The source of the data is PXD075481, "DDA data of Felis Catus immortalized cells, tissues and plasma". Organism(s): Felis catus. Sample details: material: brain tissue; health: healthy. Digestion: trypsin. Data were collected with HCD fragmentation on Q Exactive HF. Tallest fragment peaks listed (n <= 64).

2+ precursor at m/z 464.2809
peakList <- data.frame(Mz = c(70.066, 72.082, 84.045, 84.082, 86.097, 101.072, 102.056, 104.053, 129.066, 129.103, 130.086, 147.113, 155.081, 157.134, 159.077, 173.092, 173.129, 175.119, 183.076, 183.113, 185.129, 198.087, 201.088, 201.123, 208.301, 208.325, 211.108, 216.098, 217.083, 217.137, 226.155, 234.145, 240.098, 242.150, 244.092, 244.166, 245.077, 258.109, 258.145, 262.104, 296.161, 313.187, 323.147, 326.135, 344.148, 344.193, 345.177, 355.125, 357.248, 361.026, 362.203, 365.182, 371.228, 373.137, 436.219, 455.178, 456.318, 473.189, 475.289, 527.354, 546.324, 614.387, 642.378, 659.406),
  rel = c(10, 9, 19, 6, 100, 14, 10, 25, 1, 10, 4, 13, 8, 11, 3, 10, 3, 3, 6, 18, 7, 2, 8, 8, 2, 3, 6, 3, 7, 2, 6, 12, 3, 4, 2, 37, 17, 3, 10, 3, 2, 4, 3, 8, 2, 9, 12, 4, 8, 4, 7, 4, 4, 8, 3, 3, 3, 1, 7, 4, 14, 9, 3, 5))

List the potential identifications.
EALSAVLPK
Probability: 99%

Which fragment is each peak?
147.113 [y1]; 244.166 [y2]; 357.248 [y3]; 456.318 [y4]; 527.354 [y5]; 614.387 [y6]; 201.088 [b2]; 129.103 [y1-H2O]; 130.086 [y1-NH3]; 226.155 [y2-H2O]; 183.076 [b2-H2O]; 296.161 [b3-H2O]; 102.056 [a1]; 173.092 [a2]; 157.134 [AL-CO internal]; 159.077 [SA internal]; 173.129 [LS-CO internal]; 183.113 [LS-H2O internal]; 185.129 [AL internal]; 201.123 [LS internal]; 258.145 [SAV internal]; 371.228 [LSAV internal]; 70.066 [P immonium]; 72.082 [V immonium]; 84.045 [E-H2O immonium]; 84.082 [K-NH3 immonium]; 86.097 [L/I immonium]

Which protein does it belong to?
Phosphodiesterase (PDE2A, A0ABI7ZMG5), residues 69 to 77.

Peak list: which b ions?
b2.